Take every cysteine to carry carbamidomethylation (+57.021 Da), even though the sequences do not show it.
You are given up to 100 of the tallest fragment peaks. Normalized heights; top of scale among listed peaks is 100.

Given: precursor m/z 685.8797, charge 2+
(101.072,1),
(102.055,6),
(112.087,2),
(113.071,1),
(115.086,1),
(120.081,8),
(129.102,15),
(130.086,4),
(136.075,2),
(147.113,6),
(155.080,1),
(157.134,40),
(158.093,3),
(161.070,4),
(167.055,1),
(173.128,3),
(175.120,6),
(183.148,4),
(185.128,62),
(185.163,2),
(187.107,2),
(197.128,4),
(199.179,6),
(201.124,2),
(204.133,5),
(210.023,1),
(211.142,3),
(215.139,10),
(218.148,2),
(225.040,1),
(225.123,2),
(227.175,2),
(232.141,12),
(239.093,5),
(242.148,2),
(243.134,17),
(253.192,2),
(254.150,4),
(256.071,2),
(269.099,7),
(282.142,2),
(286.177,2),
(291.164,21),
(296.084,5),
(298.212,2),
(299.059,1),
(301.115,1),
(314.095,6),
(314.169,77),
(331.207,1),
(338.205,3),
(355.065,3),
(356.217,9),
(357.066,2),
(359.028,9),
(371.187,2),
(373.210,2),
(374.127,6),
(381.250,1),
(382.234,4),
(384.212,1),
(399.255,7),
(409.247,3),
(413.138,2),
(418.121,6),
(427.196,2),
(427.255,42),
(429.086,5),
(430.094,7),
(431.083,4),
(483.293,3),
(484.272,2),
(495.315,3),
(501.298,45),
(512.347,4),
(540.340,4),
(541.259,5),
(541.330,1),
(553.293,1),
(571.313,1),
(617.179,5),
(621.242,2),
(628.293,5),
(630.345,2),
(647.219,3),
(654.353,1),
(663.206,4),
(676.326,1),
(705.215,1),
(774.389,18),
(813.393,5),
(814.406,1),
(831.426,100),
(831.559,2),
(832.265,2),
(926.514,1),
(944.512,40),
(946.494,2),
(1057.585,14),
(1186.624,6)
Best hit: ALELIGSGEPISGK
Probability: 99%
Modifications: none
Elemental formula: C60H103N15O21
Error: -0.3 ppm
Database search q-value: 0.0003
From protein: Probable enoyl-CoA hydratase (fadB, P94549)
Protein positions: 155-168
Precursor neutral mass: 1369.745 Da
Residues the ladder does not order: A1-L2, S7-G8, P10-I11
Assignments:
- 102.055: immonium E
- 129.102: y1-H2O
- 130.086: y1-NH3
- 147.113: y1
- 157.134: a2
- 173.128: int. IS-CO
- 183.148: int. PI-CO
- 185.128: b2
- 187.107: y2-NH3
- 199.179: int. LI-CO
- 201.124: int. IS
- 204.133: y2
- 211.142: int. PI
- 215.139: int. LE-CO
- 225.123: int. LE-H2O
- 227.175: int. LI
- 243.134: int. LE
- 286.177: a3
- 291.164: y3
- 314.169: b3
- 338.205: int. LEL-H2O
- 356.217: int. LEL
- 409.247: b4-H2O
- 427.255: b4
- 483.293: y5-H2O
- 484.272: y5-NH3
- 501.298: y5
- 540.340: b5
- 630.345: y6
- 774.389: y8
- 814.406: y9-NH3
- 831.426: y9
- 944.512: y10
- 1057.585: y11
- 1186.624: y12

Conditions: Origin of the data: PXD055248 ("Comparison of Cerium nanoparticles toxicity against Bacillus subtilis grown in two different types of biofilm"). Organism: Bacillus subtilis. The study compares the proteome of Bacillus subtilis grown in two biofilm modes, pellicle biofilm and swarming, and the bacterial response to cerium oxide and SiO2 nanoparticles at high and low concentrations in each mode. Shotgun proteomics was used to find differences linked to growth mode, such as sporulation, and to nanoparticle exposure, such as iron homeostasis. Sample conditions: strain: NCIB3610. Protease for the digest: trypsin. Tandem mass spectra were obtained on Q Exactive.